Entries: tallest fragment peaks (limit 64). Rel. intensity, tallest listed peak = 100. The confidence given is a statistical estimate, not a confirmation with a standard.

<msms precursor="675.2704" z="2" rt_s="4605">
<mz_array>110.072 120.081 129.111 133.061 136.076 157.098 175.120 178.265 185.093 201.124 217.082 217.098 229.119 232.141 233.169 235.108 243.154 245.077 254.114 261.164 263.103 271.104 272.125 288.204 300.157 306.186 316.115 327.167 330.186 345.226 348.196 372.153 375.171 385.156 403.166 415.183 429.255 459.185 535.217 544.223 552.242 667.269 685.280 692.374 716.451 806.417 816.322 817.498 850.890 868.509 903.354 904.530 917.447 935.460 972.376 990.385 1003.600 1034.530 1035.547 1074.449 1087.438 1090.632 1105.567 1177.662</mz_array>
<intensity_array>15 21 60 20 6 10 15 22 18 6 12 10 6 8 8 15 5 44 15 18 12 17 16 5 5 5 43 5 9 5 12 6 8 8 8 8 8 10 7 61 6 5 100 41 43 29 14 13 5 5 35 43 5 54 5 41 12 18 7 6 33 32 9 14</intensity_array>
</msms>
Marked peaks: imm. H 110.072 | imm. F 120.081 | a2 235.108 | PSS-18 internal 254.114 | b2 263.103 | y2 271.104 | PSS internal 272.125 | y3 372.153 | PSSM internal 403.166 | y4 459.185 | y10-18^2 535.217 | y10^2 544.223 | PESTH internal 552.242 | y6-18 667.269 | y6 685.280 | y7 816.322 | y8 903.354 | y9-18 972.376 | y9 990.385 | y10 1087.438
Proposed sequence: FDPSSMPESTHD [99%]
Formula: C56H80N14O23S
Precursor error: +1.6 ppm
Share of listed intensity explained: 38%
Bonds covered: 8 of 11
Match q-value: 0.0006
Residues the ladder does not order: F1-D2, P7-E8, H11-D12
Probable second peptide in the scan: DEAVENPSYIGR [z=2] - y1 175.120 | y2 232.141 | b2 245.077 | b3 316.115 | y3 345.226 | b4 415.183 | y6 692.374 | y7 806.417 | y8 935.460 | y9 1034.530 | y10 1105.567

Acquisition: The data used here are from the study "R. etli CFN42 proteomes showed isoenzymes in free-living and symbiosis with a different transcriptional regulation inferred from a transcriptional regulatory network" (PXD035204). Taxon: Rhizobium etli CFN 42. Sample conditions: strain: CFN42; material: free-living cells; setting: free-living culture; time: 6 h growth; medium: minimal medium with ammonium chloride and succinate. Protease for the digest: trypsin. Acquisition details: instrument LTQ, fragmentation HCD.